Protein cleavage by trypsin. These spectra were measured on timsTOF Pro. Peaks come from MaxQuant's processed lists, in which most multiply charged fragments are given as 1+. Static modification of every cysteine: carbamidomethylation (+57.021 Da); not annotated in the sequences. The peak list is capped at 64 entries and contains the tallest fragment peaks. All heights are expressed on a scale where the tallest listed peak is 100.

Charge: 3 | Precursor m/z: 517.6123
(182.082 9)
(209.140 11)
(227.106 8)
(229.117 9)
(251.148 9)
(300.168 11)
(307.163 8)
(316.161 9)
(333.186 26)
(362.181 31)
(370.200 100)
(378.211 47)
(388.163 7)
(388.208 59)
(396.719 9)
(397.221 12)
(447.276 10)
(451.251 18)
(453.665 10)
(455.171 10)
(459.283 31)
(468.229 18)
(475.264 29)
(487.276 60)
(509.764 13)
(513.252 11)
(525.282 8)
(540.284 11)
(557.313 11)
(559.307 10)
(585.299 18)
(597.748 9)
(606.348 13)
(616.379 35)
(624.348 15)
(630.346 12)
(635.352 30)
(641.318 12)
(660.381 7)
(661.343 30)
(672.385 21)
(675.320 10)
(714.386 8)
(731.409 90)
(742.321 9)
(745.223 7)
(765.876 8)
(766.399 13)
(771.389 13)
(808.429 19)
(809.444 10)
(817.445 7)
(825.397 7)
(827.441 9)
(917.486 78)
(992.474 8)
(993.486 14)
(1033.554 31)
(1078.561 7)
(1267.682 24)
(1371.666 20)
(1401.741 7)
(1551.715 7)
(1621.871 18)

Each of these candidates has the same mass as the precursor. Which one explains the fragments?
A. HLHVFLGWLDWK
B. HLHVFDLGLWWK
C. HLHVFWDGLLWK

The answer is C. b and y ions matched to peaks: 5 for A, 5 for B and 8 for C.

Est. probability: 0.99
Matched peaks:
  616.379 y5+
  731.409 y6+
  917.486 y7+
  251.148 b2+
  388.208 b3+
  487.276 b4+
  468.229 b7++
  992.474 b8+
  316.161 y2-NH3+
  714.386 y6-NH3+
  370.200 b3-H2O+
  459.283 a4+
  300.168 int LW